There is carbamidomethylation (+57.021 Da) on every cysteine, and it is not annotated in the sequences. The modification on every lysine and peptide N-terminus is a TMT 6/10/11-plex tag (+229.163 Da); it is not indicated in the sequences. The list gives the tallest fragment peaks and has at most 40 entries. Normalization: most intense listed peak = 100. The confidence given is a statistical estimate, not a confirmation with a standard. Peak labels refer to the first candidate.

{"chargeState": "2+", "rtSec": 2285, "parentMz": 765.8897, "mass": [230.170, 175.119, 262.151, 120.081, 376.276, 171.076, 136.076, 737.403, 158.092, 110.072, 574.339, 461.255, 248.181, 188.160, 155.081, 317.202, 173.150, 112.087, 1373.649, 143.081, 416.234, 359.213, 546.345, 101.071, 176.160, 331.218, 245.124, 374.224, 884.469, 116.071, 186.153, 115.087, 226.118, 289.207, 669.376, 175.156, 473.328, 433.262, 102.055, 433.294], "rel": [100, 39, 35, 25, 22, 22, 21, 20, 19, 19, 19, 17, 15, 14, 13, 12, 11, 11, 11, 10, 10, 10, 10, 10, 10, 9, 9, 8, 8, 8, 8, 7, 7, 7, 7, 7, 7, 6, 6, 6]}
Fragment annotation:
| m/z | ion |
|---|---|
| 175.119 | y_1 |
| 262.151 | y_2 |
| 317.202 | b_1 |
| 374.224 | b_2 |
| 461.255 | b_3 |
| 574.339 | b_4 |
| 737.403 | b_5 |
| 884.469 | b_6 |
| 158.092 | y_1-NH3 |
| 245.124 | y_2-NH3 |
| 289.207 | a_1 |
| 433.262 | a_3 |
| 546.345 | a_4 |
| 101.071 | immonium Q |
| 102.055 | immonium E |
| 112.087 | immonium R-NH3 |
| 120.081 | immonium F |
| 136.076 | immonium Y |
| 230.170 | tag ion |
Hits:
  SGSLYFQGAESR (confident, 99%)
PTMs: only the fixed ones
Chemical formula: C64[13C]4H104N17[15N]O22
Calculated mass: 1529.7677 Da
Share of listed intensity explained: 62%
Backbone bonds with an ion: 8 of 11
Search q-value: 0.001
From protein: Myocilin (MYOC, Q99972)
Protein's organism: Homo sapiens

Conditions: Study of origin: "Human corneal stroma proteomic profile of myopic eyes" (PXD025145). The sample comes from Homo sapiens. Experimental condition: run type: fraction series; material: corneal stroma tissue (surgical lenticule); clinical group: myopia; tmt channels: low myopia (3 pools) and high myopia (3 pools); fraction: fraction 5. Digestion protease: trypsin. Mass spectrometer: Q Exactive. Fragmentation method: HCD.